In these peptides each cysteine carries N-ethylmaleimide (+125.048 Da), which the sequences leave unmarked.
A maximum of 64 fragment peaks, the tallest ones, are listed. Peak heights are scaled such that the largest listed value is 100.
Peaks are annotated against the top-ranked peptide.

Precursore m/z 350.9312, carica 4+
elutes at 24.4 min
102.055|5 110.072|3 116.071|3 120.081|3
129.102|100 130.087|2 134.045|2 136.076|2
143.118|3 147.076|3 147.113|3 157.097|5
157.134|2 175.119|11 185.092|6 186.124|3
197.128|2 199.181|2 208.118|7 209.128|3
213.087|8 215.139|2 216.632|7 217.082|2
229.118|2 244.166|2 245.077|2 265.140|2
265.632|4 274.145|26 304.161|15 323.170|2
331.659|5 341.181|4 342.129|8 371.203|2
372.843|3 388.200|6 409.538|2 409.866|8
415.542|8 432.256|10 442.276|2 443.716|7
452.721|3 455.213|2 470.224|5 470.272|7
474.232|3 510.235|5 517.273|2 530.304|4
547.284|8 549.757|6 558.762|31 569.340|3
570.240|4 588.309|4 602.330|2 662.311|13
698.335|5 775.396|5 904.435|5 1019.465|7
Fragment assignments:
m/z 129.10: a2+
m/z 558.76: y9++
m/z 274.15: y4++
m/z 304.16: y2+
m/z 662.31: y5+
m/z 175.12: y1+
m/z 432.26: y3+
m/z 213.09: int(PD)
m/z 342.13: int(PDE)
m/z 547.28: y4+
m/z 415.54: y10+++
m/z 216.63: y3++
m/z 1019.47: y8+
m/z 208.12: y3-NH3++
m/z 443.72: y7-H2O++
m/z 388.20: y6++
m/z 549.76: y9-H2O++
m/z 185.09: int(PD-CO)
m/z 510.24: y8++
m/z 775.40: y6+
m/z 102.06: E immonium
m/z 331.66: y5++
m/z 157.10: b2+
m/z 904.44: y7+
m/z 470.22: int(KPDE)
m/z 265.63: y4-NH3++
m/z 341.18: int(KPD)
m/z 570.24: int(PDELD)
m/z 452.72: y7++
m/z 372.84: y9+++
m/z 455.21: int(PDEL)
m/z 217.08: int(DE-CO)
m/z 409.54: b11+++
m/z 265.14: y4-H2O++
m/z 245.08: int(DE)
m/z 229.12: int(LD)
Candidates, best first:
* GVKPDELDDKER [firm, 99%]
Modified residues: none
Formula: C58H97N17O23
Precursor error: +1.0 ppm
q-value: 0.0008
Measured neutral mass: 1399.696 Da

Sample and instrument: The sample originates from Caenorhabditis elegans. Sample details: material: whole worms; genotype: wild type; time: day 5 of adulthood; extract: diGly (K-ε-GG) peptide enrichment; treatment: vector RNAi (control). Enzyme used for proteolysis: trypsin. Peptides were fragmented with HCD and the spectra were recorded on Q Exactive HF.